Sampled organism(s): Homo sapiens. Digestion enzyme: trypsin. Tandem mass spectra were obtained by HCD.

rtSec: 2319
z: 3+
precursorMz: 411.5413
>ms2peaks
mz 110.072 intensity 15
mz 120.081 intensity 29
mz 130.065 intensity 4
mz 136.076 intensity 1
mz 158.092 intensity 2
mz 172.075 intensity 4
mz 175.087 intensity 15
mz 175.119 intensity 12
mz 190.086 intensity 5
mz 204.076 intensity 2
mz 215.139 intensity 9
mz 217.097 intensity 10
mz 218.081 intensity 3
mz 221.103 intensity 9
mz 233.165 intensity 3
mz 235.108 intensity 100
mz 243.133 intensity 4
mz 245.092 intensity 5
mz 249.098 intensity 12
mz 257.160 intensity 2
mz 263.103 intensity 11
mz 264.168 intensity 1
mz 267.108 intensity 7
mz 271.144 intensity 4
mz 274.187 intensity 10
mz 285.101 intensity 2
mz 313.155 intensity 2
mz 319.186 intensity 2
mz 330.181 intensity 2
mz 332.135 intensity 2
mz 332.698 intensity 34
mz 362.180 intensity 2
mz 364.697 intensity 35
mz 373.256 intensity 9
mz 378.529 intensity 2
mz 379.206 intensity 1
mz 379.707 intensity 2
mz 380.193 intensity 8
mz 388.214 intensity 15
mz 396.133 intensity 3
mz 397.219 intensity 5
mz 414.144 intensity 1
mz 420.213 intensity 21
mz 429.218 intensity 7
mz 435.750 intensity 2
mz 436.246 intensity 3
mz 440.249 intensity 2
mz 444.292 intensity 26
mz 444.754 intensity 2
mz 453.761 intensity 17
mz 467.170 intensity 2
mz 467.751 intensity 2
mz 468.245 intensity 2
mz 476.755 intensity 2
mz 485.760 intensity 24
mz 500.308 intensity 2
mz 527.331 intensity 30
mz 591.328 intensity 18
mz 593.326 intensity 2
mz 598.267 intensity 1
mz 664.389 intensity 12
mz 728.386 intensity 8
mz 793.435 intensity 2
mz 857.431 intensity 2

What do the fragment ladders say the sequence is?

The precursor's neutral mass is 1231.602 Da, given m/z 411.5413 and charge 3+.

Starting from water plus a proton (19.018), the y series reads from the C-terminus:
y1 175.119: +156.101 = R
y2 274.187: +99.068 = V
y3 373.256: +99.069 = V
y4 444.292: +71.036 = A
y5 591.328: +147.036 = M(+15.99)
y6 728.386: +137.058 = H
y7 857.431: +129.045 = E
Interval from the last y ion to the full peptide (MH+): 375.18 = a gap, left open

Result: [375.18 Da]EHM[Oxidation]AVVR, incomplete where a mass is shown.

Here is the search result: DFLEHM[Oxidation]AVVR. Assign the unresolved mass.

375.18 Da is DFL, whose residues add up to 375.179.
Its calculated mass is 1231.602 Da, and the precursor gives 1231.602.

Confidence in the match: 99%
Fragment ions:
175.119,y1
274.187,y2
373.256,y3
444.292,y4
591.328,y5
728.386,y6
364.697,y6^2+
857.431,y7
429.218,y7^2+
485.760,y8^2+
263.103,b2
158.092,y1-NH3
257.160,y2-NH3
527.331,y5-CH4SO
664.389,y6-CH4SO
332.698,y6-CH4SO^2+
793.435,y7-CH4SO
397.219,y7-CH4SO^2+
420.213,y7-H2O^2+
453.761,y8-CH4SO^2+
476.755,y8-H2O^2+
245.092,b2-H2O
235.108,a2
215.139,int LE-CO
243.133,int LE
249.098,int EH-H2O
267.108,int EH
285.101,int HM[Oxidation]
362.180,int LEH-H2O
380.193,int LEH
396.133,int EHM[Oxidation]-H2O
414.144,int EHM[Oxidation]
110.072,imm(H)
120.081,imm(F)